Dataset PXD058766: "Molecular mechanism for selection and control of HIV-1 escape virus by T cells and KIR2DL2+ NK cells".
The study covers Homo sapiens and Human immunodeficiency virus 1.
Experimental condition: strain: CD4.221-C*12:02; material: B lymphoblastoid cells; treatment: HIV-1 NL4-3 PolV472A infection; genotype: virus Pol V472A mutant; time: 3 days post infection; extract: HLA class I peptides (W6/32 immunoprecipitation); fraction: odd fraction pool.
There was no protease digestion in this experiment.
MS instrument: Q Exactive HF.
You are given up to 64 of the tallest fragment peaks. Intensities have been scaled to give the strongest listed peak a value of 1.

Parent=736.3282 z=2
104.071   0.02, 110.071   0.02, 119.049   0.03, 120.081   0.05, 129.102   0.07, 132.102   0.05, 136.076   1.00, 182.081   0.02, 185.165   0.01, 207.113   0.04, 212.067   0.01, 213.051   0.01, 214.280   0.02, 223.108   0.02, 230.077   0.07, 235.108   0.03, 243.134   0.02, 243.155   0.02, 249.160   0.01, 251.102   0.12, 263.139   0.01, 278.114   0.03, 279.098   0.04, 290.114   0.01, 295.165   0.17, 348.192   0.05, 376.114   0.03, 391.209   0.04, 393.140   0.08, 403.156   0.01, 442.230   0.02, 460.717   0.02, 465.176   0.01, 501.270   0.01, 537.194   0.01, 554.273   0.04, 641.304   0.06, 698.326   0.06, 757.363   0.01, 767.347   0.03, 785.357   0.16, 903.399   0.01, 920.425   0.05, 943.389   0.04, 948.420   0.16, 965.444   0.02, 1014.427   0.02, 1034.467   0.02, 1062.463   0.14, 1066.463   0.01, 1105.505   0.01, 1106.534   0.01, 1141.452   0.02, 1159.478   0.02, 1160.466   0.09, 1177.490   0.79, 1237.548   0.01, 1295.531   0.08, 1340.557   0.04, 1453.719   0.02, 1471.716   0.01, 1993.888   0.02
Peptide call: YARYSGSYNDYL
ID confidence: near certain, 99%
Modified residues: none | Calculated monoisotopic mass: 1470.6416 Da | Intensity explained: 81% | Backbone bonds with an ion: 10 of 11 | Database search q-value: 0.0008 | Measured neutral mass: 1470.642 Da | Residues the ladder does not order: Y1-A2
Fragment ions:
- 132.102: y1
- 295.165: y2
- 1237.548: y10
- 235.108: b2
- 391.209: b3
- 554.273: b4
- 641.304: b5
- 698.326: b6
- 785.357: b7
- 948.420: b8
- 1062.463: b9
- 1177.490: b10
- 1340.557: b11
- 767.347: b7-H2O
- 1159.478: b10-H2O
- 1160.466: b10-NH3
- 207.113: a2
- 757.363: a7
- 920.425: a8
- 1034.467: a9
- 223.108: int. YS-CO
- 230.077: int. ND
- 251.102: int. YS
- 278.114: int. YN
- 279.098: int. DY
- 393.140: int. YND
- 136.076: Imm-Y